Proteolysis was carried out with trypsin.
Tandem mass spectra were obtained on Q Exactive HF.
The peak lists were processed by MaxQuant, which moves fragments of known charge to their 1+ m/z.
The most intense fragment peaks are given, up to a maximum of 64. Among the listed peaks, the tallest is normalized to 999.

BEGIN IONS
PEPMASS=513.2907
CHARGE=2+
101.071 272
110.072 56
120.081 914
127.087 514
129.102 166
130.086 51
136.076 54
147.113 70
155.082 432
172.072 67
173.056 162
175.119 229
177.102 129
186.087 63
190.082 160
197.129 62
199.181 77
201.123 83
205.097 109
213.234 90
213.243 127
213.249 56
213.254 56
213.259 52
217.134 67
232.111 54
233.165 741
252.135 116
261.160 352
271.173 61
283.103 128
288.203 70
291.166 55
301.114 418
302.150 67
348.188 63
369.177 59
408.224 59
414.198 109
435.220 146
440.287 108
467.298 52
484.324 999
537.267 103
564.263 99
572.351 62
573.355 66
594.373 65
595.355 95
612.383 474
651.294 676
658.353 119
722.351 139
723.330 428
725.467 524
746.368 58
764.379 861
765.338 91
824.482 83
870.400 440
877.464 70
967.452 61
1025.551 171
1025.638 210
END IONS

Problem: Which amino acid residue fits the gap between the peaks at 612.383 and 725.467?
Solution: The peaks are 113.084 apart, matching leucine or isoleucine (L/I) with residue mass 113.084.

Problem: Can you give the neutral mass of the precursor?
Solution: The calculation (m/z − 1.00728) × 2 returns 1024.567 Da.

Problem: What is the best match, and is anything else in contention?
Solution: DGQLQPVLR
Reliability: 99%

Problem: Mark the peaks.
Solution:
| m/z | ion |
|---|---|
| 175.119 | y1 |
| 288.203 | y2 |
| 484.324 | y4 |
| 612.383 | y5 |
| 725.467 | y6 |
| 173.056 | b2 |
| 301.114 | b3 |
| 414.198 | b4 |
| 271.173 | y2-NH3 |
| 467.298 | y4-NH3 |
| 595.355 | y5-NH3 |
| 283.103 | b3-H2O |
| 101.071 | immonium Q |

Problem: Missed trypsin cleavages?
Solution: Missed sites: 0.